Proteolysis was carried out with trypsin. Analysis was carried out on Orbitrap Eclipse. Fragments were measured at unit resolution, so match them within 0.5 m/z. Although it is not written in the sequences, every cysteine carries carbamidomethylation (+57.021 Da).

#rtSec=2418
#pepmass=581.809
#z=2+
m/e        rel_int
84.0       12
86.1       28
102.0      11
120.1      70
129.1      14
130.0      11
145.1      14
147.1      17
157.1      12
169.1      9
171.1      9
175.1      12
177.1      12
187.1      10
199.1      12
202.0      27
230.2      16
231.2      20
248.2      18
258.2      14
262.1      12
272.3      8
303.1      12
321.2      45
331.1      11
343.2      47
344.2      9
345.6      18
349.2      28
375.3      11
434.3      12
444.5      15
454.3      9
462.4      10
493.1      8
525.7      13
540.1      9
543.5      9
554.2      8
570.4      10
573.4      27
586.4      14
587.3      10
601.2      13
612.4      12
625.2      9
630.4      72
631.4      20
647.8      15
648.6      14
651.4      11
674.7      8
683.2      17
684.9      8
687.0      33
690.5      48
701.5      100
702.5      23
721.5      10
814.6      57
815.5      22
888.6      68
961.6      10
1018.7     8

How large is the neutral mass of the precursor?
That works out to 1161.603 Da: (m/z − 1.00728) × 2.

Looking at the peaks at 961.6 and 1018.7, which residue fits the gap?
The observed gap, 57.1, agrees with the residue mass of glycine (G), 57.0.

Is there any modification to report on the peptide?
Modifications to report: none.

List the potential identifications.
SGGFLAGTEPVK (confidence 0.99)

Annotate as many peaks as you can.
86.1 [immonium L/I], 120.1 [immonium F], 129.1 [y1-H2O], 145.1 [b2], 147.1 [y1], 202.0 [b3], 321.2 [a4], 331.1 [b4-H2O], 343.2 [y3], 349.2 [b4], 434.3 [a5], 454.3 [y4-H2O], 462.4 [b5], 612.4 [y6-H2O], 630.4 [y6], 631.4 [y6 13C], 701.5 [y7], 702.5 [y7 13C], 814.6 [y8], 815.5 [y8 13C], 961.6 [y9], 1018.7 [y10]

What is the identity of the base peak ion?
m/z 701.5 corresponds to y7, i.e. the last 7 residues (AGTEPVK), charge 1+.

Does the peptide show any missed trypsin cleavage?
No missed cleavages.

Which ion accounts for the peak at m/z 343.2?
The signal at m/z 343.2 corresponds to y3, namely the last 3 residues (PVK), charge 1+.

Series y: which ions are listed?
y1, y3, y6, y7, y8, y9 and y10.